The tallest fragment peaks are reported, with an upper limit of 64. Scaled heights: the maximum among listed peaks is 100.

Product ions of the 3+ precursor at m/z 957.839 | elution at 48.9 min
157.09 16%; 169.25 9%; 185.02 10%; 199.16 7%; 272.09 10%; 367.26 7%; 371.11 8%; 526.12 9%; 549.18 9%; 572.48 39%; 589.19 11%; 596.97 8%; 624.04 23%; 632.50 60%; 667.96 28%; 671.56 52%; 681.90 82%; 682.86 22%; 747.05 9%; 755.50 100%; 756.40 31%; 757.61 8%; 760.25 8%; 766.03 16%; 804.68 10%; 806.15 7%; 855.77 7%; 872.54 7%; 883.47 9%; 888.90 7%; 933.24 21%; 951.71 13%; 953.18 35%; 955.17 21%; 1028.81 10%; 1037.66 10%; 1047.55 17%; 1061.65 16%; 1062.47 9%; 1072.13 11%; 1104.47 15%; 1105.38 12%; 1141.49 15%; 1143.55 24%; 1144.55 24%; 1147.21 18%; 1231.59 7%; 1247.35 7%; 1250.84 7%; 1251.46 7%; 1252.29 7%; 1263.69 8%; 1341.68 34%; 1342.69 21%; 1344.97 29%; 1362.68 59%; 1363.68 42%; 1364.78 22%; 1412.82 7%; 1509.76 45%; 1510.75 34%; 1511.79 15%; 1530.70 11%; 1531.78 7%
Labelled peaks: 1143.55 is y11+ | 572.48 is y11++ | 1341.68 is y13+ +PT | 671.56 is y13++ | 1412.82 is y14+ +A | 1509.76 is y15+ +P | 755.50 is y15++ | 888.90 is y18++ +PAV | 185.02 is b2+ +SP | 596.97 is b12++ | 1263.69 is b13+ +A | 632.50 is b13++ | 1362.68 is b14+ +V | 681.90 is b14++ | 1530.70 is b16+ +PA | 766.03 is b16++ | 549.18 is b6-H2O+ | 855.77 is b18-H2O++ | 157.09 is a2+ | 1342.69 is y13+ M+1 | 1363.68 is b14+ M+1 | 1510.75 is y15+ M+1 | 1531.78 is b16+ M+1
Proposed peptides: {"SPPVSVNRNSGPAVPAPTPEGVQAVNTTK": 0.90}
Calculated monoisotopic mass: 2870.4886 Da; Intensity explained: 55%; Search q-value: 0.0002; Protein's organism: Mus musculus; Neutral mass: 2870.495 Da; Residues the ladder does not order: S1-P2, P3-G11, P17-T18, P19-K29

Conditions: The sample was taken from Mus musculus. Experimental condition: strain: Swiss; material: brain synaptic membrane fraction; time: postnatal day 15. Protease: trypsin. The peptide ions were fragmented by HCD; the mass spectrometer was Orbitrap Fusion. Fragment m/z values are accurate only to about 0.5.